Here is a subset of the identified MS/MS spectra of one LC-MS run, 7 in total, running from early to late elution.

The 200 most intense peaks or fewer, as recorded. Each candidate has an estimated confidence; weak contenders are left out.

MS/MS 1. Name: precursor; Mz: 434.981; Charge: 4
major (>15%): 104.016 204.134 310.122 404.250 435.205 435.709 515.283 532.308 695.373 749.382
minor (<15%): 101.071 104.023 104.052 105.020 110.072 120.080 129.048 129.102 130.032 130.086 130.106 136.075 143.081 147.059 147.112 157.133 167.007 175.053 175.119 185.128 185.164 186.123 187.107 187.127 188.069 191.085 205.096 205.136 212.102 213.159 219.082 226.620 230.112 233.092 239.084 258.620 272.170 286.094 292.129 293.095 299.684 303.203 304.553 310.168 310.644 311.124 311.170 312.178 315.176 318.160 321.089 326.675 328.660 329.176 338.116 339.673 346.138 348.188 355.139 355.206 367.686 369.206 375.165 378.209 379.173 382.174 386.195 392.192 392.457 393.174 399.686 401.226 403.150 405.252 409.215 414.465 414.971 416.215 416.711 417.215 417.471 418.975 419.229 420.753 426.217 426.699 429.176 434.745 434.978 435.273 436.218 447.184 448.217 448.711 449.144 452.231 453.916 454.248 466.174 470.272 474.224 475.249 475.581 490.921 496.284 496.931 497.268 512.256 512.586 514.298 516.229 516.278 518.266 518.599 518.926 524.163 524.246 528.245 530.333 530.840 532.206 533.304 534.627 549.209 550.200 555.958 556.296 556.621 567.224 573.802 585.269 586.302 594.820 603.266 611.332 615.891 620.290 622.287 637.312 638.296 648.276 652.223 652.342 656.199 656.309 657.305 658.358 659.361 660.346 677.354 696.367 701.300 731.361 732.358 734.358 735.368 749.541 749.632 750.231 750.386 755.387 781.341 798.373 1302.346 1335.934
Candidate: ALEKRPFPPGQHGM[Oxidation]R, probability 0.90
Formula: C76H121N25O20S
Calculated monoisotopic mass: 1735.8940 Da
Bond coverage: 10 of 14
Observed mass: 1735.895 Da
Order not shown by the fragments: K4-R5, P6-F7, G10-Q11, G13-M14
Peaks accounted for: Imm-Q 101.071; Imm-M 104.052; Imm-H 110.072; Imm-F 120.080; a2 157.133; y1 175.119; b2 185.128; y4-CH4SO++ 226.620; y4++ 258.620; b5++ 299.684; y3-CH4SO 315.176; y7-CH4SO++ 367.686; y3 379.173; y7++ 399.686; y8-CH4SO++ 416.215; precursor++++ 434.978; y8++ 448.217; b8++ 470.272; y12+++ 475.249; y12+++ isotope 475.581; y4 516.229; y13+++ 518.266; y13+++ isotope 518.599; y14+++ 555.958; y14+++ isotope 556.296; b11++ 611.332; y6-CH4SO 637.312; y6 701.300; y7-NH3 781.341; y7 798.373

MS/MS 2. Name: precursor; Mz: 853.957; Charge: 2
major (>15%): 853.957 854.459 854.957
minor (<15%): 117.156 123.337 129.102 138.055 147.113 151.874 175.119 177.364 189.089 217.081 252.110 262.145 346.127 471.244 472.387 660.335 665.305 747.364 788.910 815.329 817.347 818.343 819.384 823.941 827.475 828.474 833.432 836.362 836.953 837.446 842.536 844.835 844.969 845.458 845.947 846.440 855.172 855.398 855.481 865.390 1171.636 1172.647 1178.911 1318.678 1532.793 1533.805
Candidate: NHQREAEIVAQAGKR, probability 0.90
Formula: C70H119N27O23
Calculated monoisotopic mass: 1705.8972 Da
Bond coverage: 5 of 14
Observed mass: 1705.899 Da
Order not shown by the fragments: N1-H2, Q3-R4, A6-E7, I8-K14
Peaks accounted for: y1 175.119; b2 252.110; b5 665.305; y8 842.536; precursor-NH3++ 845.458; precursor++ 853.957; precursor++ isotope 854.459; precursor++ 2nd isotope 854.957; b7 865.390; y11 1171.636; y11 isotope 1172.647; b14 1532.793; b14 isotope 1533.805

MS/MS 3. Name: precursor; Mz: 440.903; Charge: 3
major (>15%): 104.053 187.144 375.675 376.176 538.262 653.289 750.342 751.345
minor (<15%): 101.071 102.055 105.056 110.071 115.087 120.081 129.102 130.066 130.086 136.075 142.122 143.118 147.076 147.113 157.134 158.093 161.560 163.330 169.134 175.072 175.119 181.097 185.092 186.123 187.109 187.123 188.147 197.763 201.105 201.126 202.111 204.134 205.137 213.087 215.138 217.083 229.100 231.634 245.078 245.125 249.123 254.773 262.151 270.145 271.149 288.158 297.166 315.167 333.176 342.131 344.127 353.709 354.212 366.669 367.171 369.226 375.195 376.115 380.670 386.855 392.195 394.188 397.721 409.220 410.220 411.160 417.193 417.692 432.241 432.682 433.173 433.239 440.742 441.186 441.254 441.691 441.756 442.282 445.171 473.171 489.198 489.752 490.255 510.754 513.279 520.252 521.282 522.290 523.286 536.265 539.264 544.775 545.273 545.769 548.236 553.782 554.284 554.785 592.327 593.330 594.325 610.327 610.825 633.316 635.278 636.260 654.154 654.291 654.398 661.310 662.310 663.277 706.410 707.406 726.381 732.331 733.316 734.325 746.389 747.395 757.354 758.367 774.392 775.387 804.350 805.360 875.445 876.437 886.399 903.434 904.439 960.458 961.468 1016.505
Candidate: TIQDRNFIEGK, probability 0.90
Formula: C57H93N17O19
Calculated monoisotopic mass: 1319.6834 Da
Bond coverage: 9 of 10
Observed mass: 1319.687 Da
Order not shown by the fragments: R5-N6
Peaks accounted for: Imm-Q 101.071; Imm-E 102.055; Imm-F 120.081; y1-H2O 129.102; y1-NH3 130.086; y1 147.113; y2-H2O 186.123; y2-NH3 187.109; a2 187.144; a2 isotope 188.147; y2 204.134; y2 isotope 205.137; b2 215.138; y5++ 297.166; y3-H2O 315.167; y3 333.176; y7++ 432.241; y8++ 489.752; y8++ isotope 490.255; y9-H2O++ 544.775; y9-NH3++ 545.273; y9-NH3++ isotope 545.769; y9++ 553.782; y9++ isotope 554.284; y9++ 2nd isotope 554.785; y5 593.330; y10++ 610.327; y10++ isotope 610.825; b7 875.445
Probably co-isolated: MPDEFSR (2+, m/z 441.20): y1 175.119; b2 229.100; y2 262.151; b3 344.127; y3 409.220; b4 473.171; y4 538.262; y5 653.289; y6 750.342

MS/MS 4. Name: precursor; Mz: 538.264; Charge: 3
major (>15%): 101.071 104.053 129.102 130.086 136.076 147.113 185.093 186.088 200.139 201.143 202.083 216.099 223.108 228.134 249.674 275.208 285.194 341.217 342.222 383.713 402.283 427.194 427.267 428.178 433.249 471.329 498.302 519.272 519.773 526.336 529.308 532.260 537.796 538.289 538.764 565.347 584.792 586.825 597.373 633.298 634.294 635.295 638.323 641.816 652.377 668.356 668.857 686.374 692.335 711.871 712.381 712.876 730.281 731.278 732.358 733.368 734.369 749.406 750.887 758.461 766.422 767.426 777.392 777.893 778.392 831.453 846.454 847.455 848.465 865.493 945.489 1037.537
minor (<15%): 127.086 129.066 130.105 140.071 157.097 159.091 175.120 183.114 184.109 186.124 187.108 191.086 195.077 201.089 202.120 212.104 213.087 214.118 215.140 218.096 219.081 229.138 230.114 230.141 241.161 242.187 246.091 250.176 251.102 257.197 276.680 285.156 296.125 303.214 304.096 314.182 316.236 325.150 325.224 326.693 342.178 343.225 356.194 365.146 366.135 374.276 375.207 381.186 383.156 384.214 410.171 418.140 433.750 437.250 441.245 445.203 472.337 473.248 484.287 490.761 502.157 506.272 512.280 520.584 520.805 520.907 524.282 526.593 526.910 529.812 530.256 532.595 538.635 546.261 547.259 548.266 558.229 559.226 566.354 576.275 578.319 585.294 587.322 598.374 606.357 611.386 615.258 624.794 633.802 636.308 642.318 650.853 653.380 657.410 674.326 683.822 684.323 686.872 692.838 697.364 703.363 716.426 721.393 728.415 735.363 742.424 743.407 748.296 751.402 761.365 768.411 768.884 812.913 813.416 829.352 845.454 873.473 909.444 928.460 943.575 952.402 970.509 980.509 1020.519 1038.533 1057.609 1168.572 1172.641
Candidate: QTTNMGDVNSYVRK, probability 0.99
Formula: C66H109N21O24S
Calculated monoisotopic mass: 1611.7675 Da
Bond coverage: 12 of 13
Observed mass: 1611.770 Da
Order not shown by the fragments: Q1-T2
Peaks accounted for: a1 101.071; Imm-M 104.053; y1-H2O 129.102; y1-NH3 130.086; y1-H2O isotope 130.105; Imm-Y 136.076; y1 147.113; a2 202.120; b2-H2O 212.104; b2-NH3 213.087; b2 230.114; y2 303.214; int. MGD 304.096; y5++ 326.693; int. NSY 365.146; y6++ 383.713; y6++ isotope 384.214; y3 402.283; int. NMGD 418.140; b4-H2O 427.194; b4-NH3 428.178; y7++ 433.249; y7++ isotope 433.750; b4 445.203; y8++ 490.761; int. SYVR 506.272; y9++ 519.272; y9++ isotope 519.773; precursor-H2O+++ 532.260; precursor-H2O+++ isotope 532.595; b5-H2O 558.229; b5-NH3 559.226; y4 565.347; y4 isotope 566.354; y10-NH3++ 576.275; y10++ 584.792; y10++ isotope 585.294; b6-H2O 615.258; y11-NH3++ 633.298; y11-NH3++ isotope 633.802; y11++ 641.816; y11++ isotope 642.318; y5 652.377; y5 isotope 653.380; y12-NH3++ 683.822; y12-NH3++ isotope 684.323; y12++ 692.335; y12++ isotope 692.838; b7-H2O 730.281; b7-H2O isotope 731.278; b7 748.296; y6 766.422; y6 isotope 767.426; b8-H2O 829.352; y7 865.493; y8 980.509; y9-NH3 1020.519; y9 1037.537; y9 isotope 1038.533; y10 1168.572
Probably co-isolated: IKGQVAMSYDNGKTWPVKK (4+, m/z 538.29): b2 242.187; y2 275.208; y3 374.276; b4 427.267; y4 471.329; b5 526.336; b6 597.373; y5 657.410; b7 728.415; y6 758.461; y8 943.575; y9 1057.609; y10 1172.641

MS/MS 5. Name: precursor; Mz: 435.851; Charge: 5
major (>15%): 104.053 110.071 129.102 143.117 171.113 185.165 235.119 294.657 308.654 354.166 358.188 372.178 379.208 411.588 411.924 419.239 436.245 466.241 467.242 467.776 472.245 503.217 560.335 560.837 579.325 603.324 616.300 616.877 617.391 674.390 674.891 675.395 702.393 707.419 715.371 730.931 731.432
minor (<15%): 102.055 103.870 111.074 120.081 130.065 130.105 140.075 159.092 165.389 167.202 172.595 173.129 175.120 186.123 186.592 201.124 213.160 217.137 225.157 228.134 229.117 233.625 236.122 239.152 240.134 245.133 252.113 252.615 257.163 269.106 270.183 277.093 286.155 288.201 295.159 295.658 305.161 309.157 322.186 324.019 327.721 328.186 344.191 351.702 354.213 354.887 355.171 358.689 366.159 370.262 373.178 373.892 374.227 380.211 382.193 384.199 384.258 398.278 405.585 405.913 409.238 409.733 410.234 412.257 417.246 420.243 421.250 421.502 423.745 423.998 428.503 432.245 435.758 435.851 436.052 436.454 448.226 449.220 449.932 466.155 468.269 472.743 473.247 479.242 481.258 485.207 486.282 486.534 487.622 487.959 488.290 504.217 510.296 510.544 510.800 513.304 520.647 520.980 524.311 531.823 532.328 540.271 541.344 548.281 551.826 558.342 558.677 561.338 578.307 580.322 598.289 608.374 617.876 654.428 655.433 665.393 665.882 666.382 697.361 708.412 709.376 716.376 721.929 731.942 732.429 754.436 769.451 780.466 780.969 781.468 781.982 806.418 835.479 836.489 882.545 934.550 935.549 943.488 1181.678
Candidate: HPHMIVLDLGKVQKLSGFR, probability 0.99
Formula: C99H163N29O24S
Calculated monoisotopic mass: 2174.2146 Da
Bond coverage: 17 of 18
Observed mass: 2174.219 Da
Order not shown by the fragments: H1-P2
Peaks accounted for: Imm-M 104.053; Imm-H 110.071; Imm-H isotope 111.074; Imm-F 120.081; int. LG-CO 143.117; int. LG 171.113; int. LS-CO 173.129; y1 175.120; int. IV-CO 185.165; int. GK 186.123; b3++ 186.592; int. LS 201.124; int. IV 213.160; int. MI-CO 217.137; int. VQ 228.134; int. LD 229.117; y4++ 233.625; b2 235.119; b2 isotope 236.122; int. MI 245.133; b4++ 252.113; b4++ isotope 252.615; int. HM 269.106; y2-NH3 305.161; b5++ 308.654; b5++ isotope 309.157; y2 322.186; int. VLD 328.186; b3-H2O 354.166; y6++ 354.213; y9+++ 354.887; b3-H2O isotope 355.171; b6++ 358.188; b6++ isotope 358.689; int. PHM 366.159; b3 372.178; b3 isotope 373.178; y10+++ 373.892; y10+++ isotope 374.227; y3 379.208; y3 isotope 380.211; int. HMI 382.193; int. LGKV 398.278; y7-H2O++ 409.238; y7-NH3++ 409.733; y7-NH3++ isotope 410.234; y11+++ 411.588; y11+++ isotope 411.924; y11+++ 2nd isotope 412.257; precursor-H2O^5 432.245; precursor^5 435.851; precursor^5 isotope 436.052; y4-H2O 448.226; y12+++ 449.932; y4 466.241; y4 isotope 467.242; y8++ 467.776; b8++ 472.245; b8++ isotope 472.743; b8++ 2nd isotope 473.247; int. PHMI 479.242; int. HMIV 481.258; b4-H2O 485.207; y13+++ 487.622; y13+++ isotope 487.959; y13+++ 2nd isotope 488.290; b4 503.217; b4 isotope 504.217; y14+++ 520.647; y14+++ isotope 520.980; y9++ 531.823; y9++ isotope 532.328; y10-NH3++ 551.826; y15+++ 558.342; y15+++ isotope 558.677; y10++ 560.335; y10++ isotope 560.837; y10++ 2nd isotope 561.338; int. PHMIV 578.307; y5 579.325; b5-H2O 598.289; b5 616.300; y11++ 616.877; y12-NH3++ 665.882; y12-NH3++ isotope 666.382; y12++ 674.390; y12++ isotope 674.891; y12++ 2nd isotope 675.395; b6-H2O 697.361; y6 707.419; b6 715.371; b6 isotope 716.376; y13-H2O++ 721.929; y13++ 730.931; y13++ isotope 731.432; y14++ 780.466; y14++ isotope 780.969; y14++ 2nd isotope 781.468; y7 835.479; y7 isotope 836.489; y8 934.550; y8 isotope 935.549; b8 943.488

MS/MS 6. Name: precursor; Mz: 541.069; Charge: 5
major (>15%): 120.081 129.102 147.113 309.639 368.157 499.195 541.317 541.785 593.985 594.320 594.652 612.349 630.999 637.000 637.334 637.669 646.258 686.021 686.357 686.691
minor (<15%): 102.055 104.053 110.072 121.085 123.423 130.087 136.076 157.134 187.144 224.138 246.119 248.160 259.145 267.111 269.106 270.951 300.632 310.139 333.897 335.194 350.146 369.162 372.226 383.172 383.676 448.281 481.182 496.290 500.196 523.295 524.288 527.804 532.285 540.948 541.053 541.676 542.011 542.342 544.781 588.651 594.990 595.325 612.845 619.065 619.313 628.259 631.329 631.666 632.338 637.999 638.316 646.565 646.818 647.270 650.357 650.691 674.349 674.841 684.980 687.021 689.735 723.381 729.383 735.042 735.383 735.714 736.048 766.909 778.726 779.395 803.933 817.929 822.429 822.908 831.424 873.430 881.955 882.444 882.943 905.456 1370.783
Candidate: TEHMFFEGDRIDFVREMILSTK, probability 0.90
Formula: C120H185N31O36S2
Calculated monoisotopic mass: 2700.3040 Da
Bond coverage: 10 of 21
Observed mass: 2700.309 Da
Order not shown by the fragments: T1-H3, G8-D12, F13-I18
Peaks accounted for: Imm-E 102.055; Imm-M 104.053; Imm-H 110.072; Imm-F 120.081; Imm-F isotope 121.085; y1-H2O 129.102; y1-NH3 130.087; y1 147.113; y2 248.160; int. EH 267.111; int. HM 269.106; y3 335.194; b3-H2O 350.146; b3 368.157; b3 isotope 369.162; y4 448.281; b4-H2O 481.182; b4 499.195; b4 isotope 500.196; int. RIDF 532.285; y15+++ 593.985; y15+++ isotope 594.320; y15+++ 2nd isotope 594.652; y15+++ 3rd isotope 594.990; y10++ 612.349; y10++ isotope 612.845; b5-H2O 628.259; y16+++ 637.000; y16+++ isotope 637.334; y16+++ 2nd isotope 637.669; y16+++ 3rd isotope 637.999; b5 646.258; y17+++ 686.021; y17+++ isotope 686.357; y17+++ 2nd isotope 686.691; y17+++ 3rd isotope 687.021; y18+++ 735.042; y19+++ 778.726; y15-NH3++ 881.955

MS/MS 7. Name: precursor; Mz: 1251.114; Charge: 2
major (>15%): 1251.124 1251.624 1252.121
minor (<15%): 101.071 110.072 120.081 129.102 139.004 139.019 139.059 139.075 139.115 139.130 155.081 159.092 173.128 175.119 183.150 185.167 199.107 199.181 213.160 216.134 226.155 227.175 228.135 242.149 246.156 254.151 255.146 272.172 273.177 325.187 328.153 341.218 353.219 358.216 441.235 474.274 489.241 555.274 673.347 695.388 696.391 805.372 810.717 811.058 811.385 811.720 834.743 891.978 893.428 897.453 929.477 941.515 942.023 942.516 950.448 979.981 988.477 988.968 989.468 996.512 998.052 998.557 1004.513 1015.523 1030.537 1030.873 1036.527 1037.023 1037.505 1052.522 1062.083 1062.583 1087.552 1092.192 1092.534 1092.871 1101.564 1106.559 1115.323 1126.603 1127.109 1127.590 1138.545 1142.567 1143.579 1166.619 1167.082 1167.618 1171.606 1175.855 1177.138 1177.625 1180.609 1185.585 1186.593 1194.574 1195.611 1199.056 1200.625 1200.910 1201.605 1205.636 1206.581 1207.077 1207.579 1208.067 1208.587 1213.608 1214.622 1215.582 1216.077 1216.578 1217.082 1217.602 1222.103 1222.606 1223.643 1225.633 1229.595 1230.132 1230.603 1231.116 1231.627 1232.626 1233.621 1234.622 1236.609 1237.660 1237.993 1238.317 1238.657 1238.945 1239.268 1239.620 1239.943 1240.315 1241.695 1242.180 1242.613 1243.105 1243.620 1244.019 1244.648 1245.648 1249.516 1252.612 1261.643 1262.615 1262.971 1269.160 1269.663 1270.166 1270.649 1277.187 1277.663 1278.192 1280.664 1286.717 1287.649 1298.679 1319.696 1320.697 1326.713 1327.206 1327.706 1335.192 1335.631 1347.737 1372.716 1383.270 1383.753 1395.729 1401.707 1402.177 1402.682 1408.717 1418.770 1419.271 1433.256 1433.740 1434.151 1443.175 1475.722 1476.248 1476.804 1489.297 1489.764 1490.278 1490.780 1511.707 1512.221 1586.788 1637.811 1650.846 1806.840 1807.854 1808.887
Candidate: SLNDYSNRQWAGLVSDFYLPR, probability 0.90
Formula: C113H165N31O34
Calculated monoisotopic mass: 2500.2135 Da
Bond coverage: 9 of 20
Observed mass: 2500.213 Da
Order not shown by the fragments: S1-D4, Y5-R8, Q9-W10, G12-L13, S15-D16, F17-L19
Peaks accounted for: Imm-Q 101.071; Imm-F 120.081; Imm-W 159.092; a2 173.128; y1 175.119; int. AGL 242.149; y2-NH3 255.146; y2 272.172; y2 isotope 273.177; int. AGLV 341.218; y5 695.388; y5 isotope 696.391; y7 897.453; b8 950.448; y8 996.512; y17++ 1036.527; y17++ isotope 1037.023; y10 1166.619; y10 isotope 1167.618; y11 1237.660; y11 isotope 1238.657; precursor-NH3++ 1242.613; precursor-NH3++ isotope 1243.105; precursor++ 1251.124; precursor++ isotope 1251.624; precursor++ 2nd isotope 1252.121; precursor++ 3rd isotope 1252.612; b14-H2O 1586.788; b16 1806.840; b16 isotope 1807.854

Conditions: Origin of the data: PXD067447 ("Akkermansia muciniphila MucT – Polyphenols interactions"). Sample from Akkermansia muciniphila ATCC BAA-835. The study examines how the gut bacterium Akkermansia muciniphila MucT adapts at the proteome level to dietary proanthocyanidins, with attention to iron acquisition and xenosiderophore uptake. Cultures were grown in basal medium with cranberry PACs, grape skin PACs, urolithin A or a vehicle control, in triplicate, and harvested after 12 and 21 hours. For digestion, trypsin was used. Acquisition details: instrument Orbitrap Exploris 480, fragmentation HCD.